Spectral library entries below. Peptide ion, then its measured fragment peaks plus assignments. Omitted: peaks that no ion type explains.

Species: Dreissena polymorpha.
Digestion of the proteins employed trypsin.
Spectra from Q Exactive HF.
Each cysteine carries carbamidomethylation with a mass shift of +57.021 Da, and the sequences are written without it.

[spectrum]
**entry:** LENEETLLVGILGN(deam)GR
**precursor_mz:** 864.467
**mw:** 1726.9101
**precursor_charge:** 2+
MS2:
> 175.119 : 12 = y1
> 215.138 : 21 = a2
> 216.097 : 6 = EN-CO internal
> 226.081 : 9 = EN-H2O internal
> 232.140 : 79 = y2
> 243.134 : 20 = b2
> 244.093 : 22 = EN internal
> 329.157 : 7 = y3-H2O
> 347.167 : 14 = y3
> 355.123 : 7 = ENE-H2O internal
> 357.178 : 13 = b3
> 373.135 : 15 = ENE internal
> 387.161 : 3 = y4-NH3
> 404.189 : 23 = y4
> 474.182 : 3 = NEET internal
> 486.218 : 7 = b4
> 517.274 : 25 = y5
> 598.238 : 2 = b5-NH3
> 630.353 : 10 = y6
> 687.378 : 100 = y7
> 698.298 : 7 = b6-H2O
> 699.284 : 5 = b6-NH3
> 716.307 : 5 = b6
> 786.448 : 64 = y8
> 811.389 : 8 = b7-H2O
> 812.370 : 7 = b7-NH3
> 829.393 : 8 = b7
> 899.529 : 62 = y9
> 1012.615 : 29 = y10
> 1113.662 : 38 = y11
> 1224.701 : 3 = y12-H2O
> 1242.704 : 25 = y12
> 1371.738 : 9 = y13
> 1485.788 : 6 = y14
Assignment confidence: 99%

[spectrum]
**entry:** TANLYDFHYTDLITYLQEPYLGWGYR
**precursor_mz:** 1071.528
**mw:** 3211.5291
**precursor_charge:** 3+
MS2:
> 227.102 : 3 = EP internal
> 228.134 : 3 = NL internal
> 230.114 : 3 = QE-CO internal
> 233.128 : 5 = PY-CO internal
> 237.123 : 7 = YT-CO internal
> 242.150 : 6 = LQ internal
> 258.109 : 8 = QE internal
> 261.123 : 5 = PY internal
> 265.117 : 8 = YT internal
> 287.135 : 8 = b3
> 355.159 : 4 = QEP internal
> 371.191 : 3 = LQE internal
> 395.203 : 8 = y3
> 400.217 : 5 = b4
> 506.252 : 3 = y8^2+
> 581.281 : 6 = y4
> 638.303 : 20 = y5
> 671.292 : 4 = b11^2+
> 751.390 : 9 = y6
> 826.389 : 7 = b14-NH3^2+
> 834.898 : 3 = b14^2+
> 914.444 : 7 = y7
> 962.438 : 6 = b8
> 994.470 : 4 = y8-NH3
> 1011.504 : 100 = y8
> 1122.535 : 5 = y9-H2O
> 1125.511 : 7 = b9
> 1140.547 : 33 = y9
> 1226.563 : 5 = b10
> 1250.600 : 5 = y10-H2O
> 1251.573 : 18 = y10-NH3
> 1268.606 : 31 = y10
> 1341.591 : 21 = b11
> 1381.687 : 14 = y11
> 1437.651 : 3 = b12-NH3
> 1454.657 : 19 = b12
> 1544.755 : 6 = y12
> 1545.755 : 7 = y12 isotope
> 1567.739 : 11 = b13
> 1645.802 : 8 = y13
> 1650.788 : 10 = b14-H2O
> 1668.766 : 3 = b14
Assignment confidence: 90%